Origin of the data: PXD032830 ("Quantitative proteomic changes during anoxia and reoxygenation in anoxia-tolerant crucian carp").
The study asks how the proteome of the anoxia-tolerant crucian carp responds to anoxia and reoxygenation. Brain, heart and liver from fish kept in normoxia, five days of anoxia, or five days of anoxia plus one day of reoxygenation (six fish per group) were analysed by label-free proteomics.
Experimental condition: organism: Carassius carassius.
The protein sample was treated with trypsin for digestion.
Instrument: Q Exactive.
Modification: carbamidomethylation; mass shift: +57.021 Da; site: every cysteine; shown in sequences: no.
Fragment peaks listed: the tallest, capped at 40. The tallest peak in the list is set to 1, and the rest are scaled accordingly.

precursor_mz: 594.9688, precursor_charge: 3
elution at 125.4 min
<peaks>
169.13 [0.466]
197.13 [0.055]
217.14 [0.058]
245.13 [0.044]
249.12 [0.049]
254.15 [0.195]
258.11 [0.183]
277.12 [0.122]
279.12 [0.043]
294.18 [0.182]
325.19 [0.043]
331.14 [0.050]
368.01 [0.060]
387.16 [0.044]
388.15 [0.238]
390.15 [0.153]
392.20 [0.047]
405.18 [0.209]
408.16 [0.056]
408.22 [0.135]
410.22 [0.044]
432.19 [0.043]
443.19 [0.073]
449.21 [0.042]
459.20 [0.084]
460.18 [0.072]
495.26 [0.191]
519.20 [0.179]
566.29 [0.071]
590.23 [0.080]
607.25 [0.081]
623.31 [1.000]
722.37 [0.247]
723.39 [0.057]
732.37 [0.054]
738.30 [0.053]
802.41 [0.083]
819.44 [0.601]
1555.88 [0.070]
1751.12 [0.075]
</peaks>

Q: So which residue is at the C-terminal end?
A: Lysine, symbol K.

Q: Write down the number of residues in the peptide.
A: The peptide is 16 residues long.

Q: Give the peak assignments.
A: 294.18 y2 | 408.22 y3 | 495.26 y4 | 566.29 y5 | 623.31 y6 | 819.44 y8 | 410.22 y8²⁺ | 331.14 b3 | 460.18 b4 | 607.25 b5 | 738.30 b6 | 802.41 y8-NH3 | 590.23 b5-NH3 | 432.19 a4 | 169.13 PV-CO internal | 197.13 PV internal | 217.14 MI-CO internal | 245.13 MI internal | 249.12 EF-CO internal | 254.15 PVG internal | 258.11 QE internal | 277.12 EF internal | 279.12 FM internal | 325.19 PVGA internal | 387.16 QEF-H2O internal | 390.15 EFM-H2O internal | 392.20 FMI internal | 405.18 QEF internal | 408.16 EFM internal

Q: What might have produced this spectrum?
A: {"AMQEFMILPVGASNFK": "99%"}